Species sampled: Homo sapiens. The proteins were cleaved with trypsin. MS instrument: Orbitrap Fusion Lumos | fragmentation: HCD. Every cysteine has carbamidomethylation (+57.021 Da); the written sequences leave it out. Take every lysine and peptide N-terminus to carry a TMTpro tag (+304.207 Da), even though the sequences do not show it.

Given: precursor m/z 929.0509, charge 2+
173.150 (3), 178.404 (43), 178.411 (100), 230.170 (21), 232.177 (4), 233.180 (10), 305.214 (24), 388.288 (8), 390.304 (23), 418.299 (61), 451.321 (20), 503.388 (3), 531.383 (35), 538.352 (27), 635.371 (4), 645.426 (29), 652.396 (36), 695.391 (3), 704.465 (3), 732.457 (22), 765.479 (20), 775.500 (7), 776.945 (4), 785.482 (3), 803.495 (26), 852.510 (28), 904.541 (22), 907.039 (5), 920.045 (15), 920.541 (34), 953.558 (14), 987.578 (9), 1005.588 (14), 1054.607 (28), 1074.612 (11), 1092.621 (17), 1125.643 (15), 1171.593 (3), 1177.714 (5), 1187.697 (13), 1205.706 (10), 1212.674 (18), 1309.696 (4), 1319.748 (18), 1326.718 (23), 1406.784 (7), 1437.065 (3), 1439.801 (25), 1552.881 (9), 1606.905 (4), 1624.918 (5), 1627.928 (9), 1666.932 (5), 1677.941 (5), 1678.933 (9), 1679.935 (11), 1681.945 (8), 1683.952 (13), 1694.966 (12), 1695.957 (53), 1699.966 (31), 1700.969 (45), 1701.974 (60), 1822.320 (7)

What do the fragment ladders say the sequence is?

At charge 2+, a precursor m/z of 929.0509 gives a neutral mass of 1856.087 Da.

y series | from C-terminus | start H2O + H+ (19.018):
y1 451.321: +432.303 = K(+304.21)
y2 538.352: +87.031 = S
y3 652.396: +114.044 = N
y4 765.479: +113.083 = L/I
y5 852.510: +87.031 = S
y6 953.558: +101.048 = T
y7 1054.607: +101.049 = T
y8 1125.643: +71.036 = A
y9 1212.674: +87.031 = S
y10 1326.718: +114.044 = N
y11 1439.801: +113.083 = L/I
Taking the last y ion from MH+ leaves 417.29 = L/I with the terminal +304.21

b series, N-terminal end first, starting from the mass of a proton (1.007):
b1 418.299: +417.292 = L/I with the terminal +304.21
b2 531.383: +113.084 = L/I
b3 645.426: +114.043 = N
b4 732.457: +87.031 = S
b5 803.495: +71.038 = A
b6 904.541: +101.046 = T
b7 1005.588: +101.047 = T
b8 1092.621: +87.033 = S
b9 1205.706: +113.085 = L/I
b10 1319.748: +114.042 = N
b11 1406.784: +87.036 = S
End of the b ladder to MH+ - H2O: 432.30 = K(+304.21)

For the matched peptide, LLNSATTSLNSK, the calculated mass is 1856.086 Da. Telling L from I takes more than these masses.

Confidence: 99%
Peak labels: 418.299 is b(1), 652.396 is y(3), 531.383 is b(2), 920.541 is parent-NH3^2, 645.426 is b(3), 1054.607 is y(7), 852.510 is y(5), 538.352 is y(2), 803.495 is b(5), 1439.801 is y(11), 305.214 is tag ion, 390.304 is a(1), 1326.718 is y(10), 732.457 is b(4), 904.541 is b(6), 451.321 is y(1), 765.479 is y(4), 1319.748 is b(10), 1212.674 is y(9), 1092.621 is b(8), 1125.643 is y(8), 920.045 is parent-H2O^2, 953.558 is y(6), 1005.588 is b(7), 1187.697 is b(9)-H2O, 1074.612 is b(8)-H2O, 1205.706 is b(9), 987.578 is b(7)-H2O, 775.500 is a(5), 1406.784 is b(11), 1177.714 is a(9), 635.371 is y(3)-NH3, 1309.696 is y(10)-NH3, 704.465 is a(4), 785.482 is b(5)-H2O, 503.388 is a(2)